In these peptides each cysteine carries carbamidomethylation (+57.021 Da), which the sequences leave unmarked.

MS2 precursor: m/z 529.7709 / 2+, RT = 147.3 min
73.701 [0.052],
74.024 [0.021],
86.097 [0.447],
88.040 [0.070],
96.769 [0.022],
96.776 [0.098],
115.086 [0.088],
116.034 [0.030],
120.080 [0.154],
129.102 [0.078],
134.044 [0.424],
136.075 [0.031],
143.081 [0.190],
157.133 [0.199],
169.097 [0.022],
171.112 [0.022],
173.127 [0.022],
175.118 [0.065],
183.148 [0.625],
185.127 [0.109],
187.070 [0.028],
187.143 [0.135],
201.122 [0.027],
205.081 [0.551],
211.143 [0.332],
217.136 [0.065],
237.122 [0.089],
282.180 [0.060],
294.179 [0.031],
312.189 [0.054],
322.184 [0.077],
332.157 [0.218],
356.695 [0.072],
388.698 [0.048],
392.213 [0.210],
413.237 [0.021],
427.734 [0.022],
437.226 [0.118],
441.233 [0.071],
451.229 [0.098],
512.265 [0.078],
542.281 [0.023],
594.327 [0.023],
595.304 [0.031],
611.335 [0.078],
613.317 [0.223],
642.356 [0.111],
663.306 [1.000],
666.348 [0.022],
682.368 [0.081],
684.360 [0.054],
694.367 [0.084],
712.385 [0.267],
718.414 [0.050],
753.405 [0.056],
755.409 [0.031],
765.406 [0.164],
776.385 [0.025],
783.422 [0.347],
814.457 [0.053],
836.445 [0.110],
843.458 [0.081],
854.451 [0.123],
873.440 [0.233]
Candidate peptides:
#1 TPLTEAVAAAD (99%)
Calculated mass: 1057.5292 Da
Mass error: -1.8 ppm
Observed mass: 1057.527 Da
Peptide ends: one end was not made by the enzyme
Annotated peaks: 86.097 = immonium L/I; 88.040 = immonium D; 116.034 = y1-H2O; 134.044 = y1; 171.112 = a2; 187.070 = y2-H2O; 205.081 = y2; 294.179 = b3-H2O; 312.189 = b3; 413.237 = b4; 441.233 = internal PLTE; 542.281 = b5; 595.304 = b6-H2O; 611.335 = internal PLTEAV; 613.317 = b6; 694.367 = b7-H2O; 712.385 = b7; 765.406 = b8-H2O; 783.422 = b8; 836.445 = b9-H2O; 854.451 = b9

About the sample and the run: Experimental condition: organism: Synechococcus; treatment: cyanophage infection. The digesting enzyme was trypsin. Spectra were acquired by HCD fragmentation; the instrument was Q Exactive.